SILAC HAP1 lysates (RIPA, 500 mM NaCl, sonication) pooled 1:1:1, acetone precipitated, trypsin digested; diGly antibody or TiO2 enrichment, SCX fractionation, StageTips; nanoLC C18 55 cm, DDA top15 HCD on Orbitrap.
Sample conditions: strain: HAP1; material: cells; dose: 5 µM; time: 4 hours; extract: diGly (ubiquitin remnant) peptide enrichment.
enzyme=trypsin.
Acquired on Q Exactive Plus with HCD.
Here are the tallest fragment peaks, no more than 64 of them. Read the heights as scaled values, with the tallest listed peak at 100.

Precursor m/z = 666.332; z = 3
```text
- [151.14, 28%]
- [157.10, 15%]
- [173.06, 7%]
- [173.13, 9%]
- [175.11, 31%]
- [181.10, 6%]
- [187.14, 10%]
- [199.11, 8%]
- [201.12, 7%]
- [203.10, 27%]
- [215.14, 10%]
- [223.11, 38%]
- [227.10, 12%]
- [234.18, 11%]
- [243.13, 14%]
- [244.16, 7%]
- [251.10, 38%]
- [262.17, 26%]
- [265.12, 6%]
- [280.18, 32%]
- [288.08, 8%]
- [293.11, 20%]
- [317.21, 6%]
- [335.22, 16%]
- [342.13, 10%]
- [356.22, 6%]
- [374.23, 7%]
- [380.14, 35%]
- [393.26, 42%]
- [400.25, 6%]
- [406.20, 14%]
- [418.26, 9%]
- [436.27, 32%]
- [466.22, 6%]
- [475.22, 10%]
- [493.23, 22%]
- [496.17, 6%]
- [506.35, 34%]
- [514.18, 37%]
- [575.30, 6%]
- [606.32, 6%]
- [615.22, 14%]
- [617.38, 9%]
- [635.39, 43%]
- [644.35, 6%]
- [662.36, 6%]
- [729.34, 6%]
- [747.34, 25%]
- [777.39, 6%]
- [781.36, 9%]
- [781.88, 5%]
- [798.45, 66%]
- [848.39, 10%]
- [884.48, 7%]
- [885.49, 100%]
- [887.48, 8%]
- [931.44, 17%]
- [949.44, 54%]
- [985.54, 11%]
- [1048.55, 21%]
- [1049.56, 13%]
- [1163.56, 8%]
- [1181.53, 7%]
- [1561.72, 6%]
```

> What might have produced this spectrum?
TTK(+4)TPEDGDYSYEIIEK(+4) [high]

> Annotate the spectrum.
{"885.49": "y7", "798.45": "y6", "949.44": "b9", "635.39": "y5", "393.26": "y3", "251.10": "internal YS", "223.11": "internal YS-CO", "514.18": "internal PEDGD", "380.14": "internal SYE", "506.35": "y4", "436.27": "b4", "280.18": "y2", "175.11": "a2", "151.14": "y1", "203.10": "b2", "262.17": "y2-H2O", "493.23": "internal SYEI", "1048.55": "y8", "293.11": "internal YE", "931.44": "b9-H2O", "335.22": "b3", "406.20": "internal YEI", "243.13": "internal EI", "227.10": "internal PE", "234.18": "internal TK(+4)", "342.13": "internal PED", "215.14": "internal EI-CO", "781.36": "y13++", "418.26": "b4-H2O", "617.38": "y5-H2O", "199.11": "internal TP", "288.08": "internal DGD", "173.06": "internal DG", "1181.53": "b11-H2O", "466.22": "b9-H2O++", "265.12": "internal YE-CO", "317.21": "b3-H2O", "777.39": "b7", "662.36": "b6", "1561.72": "y13", "181.10": "internal TP-H2O", "356.22": "internal EII"}

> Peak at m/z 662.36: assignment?
That's b6 at m/z 662.36, in other words the first 6 residues (TTKTPE), charge 1+.

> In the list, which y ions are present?
y1, y2, y3, y4, y5, y6, y7, y8 and y13.

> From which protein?
Microtubule-associated protein 1B (MAP1B, P46821), residues 1929 to 1945.

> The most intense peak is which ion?
Identity of m/z 885.49: y7 - the last 7 residues (SYEIIEK), charge 1+.